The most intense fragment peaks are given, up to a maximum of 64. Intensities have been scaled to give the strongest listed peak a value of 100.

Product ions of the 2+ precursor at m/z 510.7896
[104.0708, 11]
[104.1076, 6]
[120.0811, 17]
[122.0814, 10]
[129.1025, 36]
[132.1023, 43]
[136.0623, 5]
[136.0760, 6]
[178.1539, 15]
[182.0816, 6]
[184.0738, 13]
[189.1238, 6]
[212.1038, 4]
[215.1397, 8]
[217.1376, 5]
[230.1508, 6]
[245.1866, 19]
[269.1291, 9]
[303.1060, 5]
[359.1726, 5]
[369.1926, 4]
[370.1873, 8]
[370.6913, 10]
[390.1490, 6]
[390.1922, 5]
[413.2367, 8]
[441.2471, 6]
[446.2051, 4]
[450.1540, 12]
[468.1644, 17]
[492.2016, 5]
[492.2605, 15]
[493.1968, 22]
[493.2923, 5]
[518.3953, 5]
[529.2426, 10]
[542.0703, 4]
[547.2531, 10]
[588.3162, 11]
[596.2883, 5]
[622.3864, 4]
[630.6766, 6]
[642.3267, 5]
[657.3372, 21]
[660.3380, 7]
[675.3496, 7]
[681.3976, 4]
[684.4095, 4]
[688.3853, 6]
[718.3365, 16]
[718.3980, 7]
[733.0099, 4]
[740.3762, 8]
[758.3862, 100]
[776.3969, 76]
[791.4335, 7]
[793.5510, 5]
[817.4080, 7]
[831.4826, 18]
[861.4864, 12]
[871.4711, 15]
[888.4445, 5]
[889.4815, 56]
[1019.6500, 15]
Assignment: KTPNFSTLL
Est. probability: 99%
Modifications: none
Bonds covered: 6 of 8
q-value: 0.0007
Source protein: THO complex subunit 2 (THOC2, Q8NI27)
Location: 1007-1015
Precursor neutral mass: 1019.565 Da
Order not fixed by the main ion series: K1-T2, P3-N4
Fragment ions: 120.0811 (Imm-F); 132.1023 (y1); 212.1038 (PN internal); 215.1397 (TL internal); 230.1508 (b2); 245.1866 (y2); 359.1726 (PNF internal); 441.2471 (b4); 446.2051 (PNFS internal); 547.2531 (PNFST internal); 588.3162 (b5); 657.3372 (b6-H2O); 660.3380 (PNFSTL internal); 675.3496 (b6); 758.3862 (b7-H2O); 776.3969 (b7); 791.4335 (y7); 861.4864 (a8); 871.4711 (b8-H2O); 889.4815 (b8)

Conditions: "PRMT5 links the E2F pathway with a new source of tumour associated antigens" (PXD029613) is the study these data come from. Sample source (organism): Homo sapiens. HLA class I complexes immunoprecipitated with W6/32 antibody, eluted with acetic acid, peptides separated on ProSwift RP-1S into two pooled fractions (even/odd), label-free, Orbitrap Fusion Lumos. The sample: strain: HCT116; material: colon cancer cells. Was there a digestion step? No, the peptides were measured without protease treatment. Acquired on Orbitrap Fusion Lumos.